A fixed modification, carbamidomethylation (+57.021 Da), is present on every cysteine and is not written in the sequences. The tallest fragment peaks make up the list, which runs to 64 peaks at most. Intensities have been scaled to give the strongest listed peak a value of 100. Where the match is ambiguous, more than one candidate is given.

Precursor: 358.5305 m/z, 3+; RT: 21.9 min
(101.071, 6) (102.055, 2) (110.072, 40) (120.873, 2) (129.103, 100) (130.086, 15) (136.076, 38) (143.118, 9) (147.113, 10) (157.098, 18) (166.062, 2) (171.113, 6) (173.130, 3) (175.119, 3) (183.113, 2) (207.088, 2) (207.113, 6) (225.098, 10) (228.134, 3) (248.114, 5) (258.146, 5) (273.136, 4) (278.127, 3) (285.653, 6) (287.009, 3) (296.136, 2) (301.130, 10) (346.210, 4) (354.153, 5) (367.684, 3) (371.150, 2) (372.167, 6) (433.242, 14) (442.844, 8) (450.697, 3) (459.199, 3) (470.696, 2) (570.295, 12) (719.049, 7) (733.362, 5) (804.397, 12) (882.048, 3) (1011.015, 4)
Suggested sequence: LGVAYHSAQK
P(correct): 99%
Modifications: none; Elemental formula: C48H76N14O14; Error: +2.9 ppm; Matched intensity: 84%; Bonds covered: 7 of 9; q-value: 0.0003; From protein: NAD-dependent epimerase/dehydratase domain-containing protein (HMPREF9195_00877, A0AA87NRU9); Neutral mass: 1072.570 Da
Identified fragments: 147.113 (y(1) +K), 346.210 (y(3) +AQ), 433.242 (y(4) +S), 570.295 (y(5) +H), 285.653 (y(5) 2+), 733.362 (y(6) +Y), 804.397 (y(7) +A), 171.113 (b(2) +LG), 129.103 (y(1)-H2O), 130.086 (y(1)-NH3), 258.146 (y(2)-NH3), 143.118 (a(2)), 157.098 (internal GV), 207.088 (internal HS-H2O), 225.098 (internal HS), 228.134 (internal GVA), 273.136 (internal YH-CO), 278.127 (internal HSA-H2O), 296.136 (internal HSA), 301.130 (internal YH), 372.167 (internal AYH), 459.199 (internal AYHS), 101.071 (immonium Q), 110.072 (immonium H), 136.076 (immonium Y)

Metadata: Experimental condition: material: cell pellet. The digesting enzyme was trypsin. For these measurements the instrument was Q Exactive.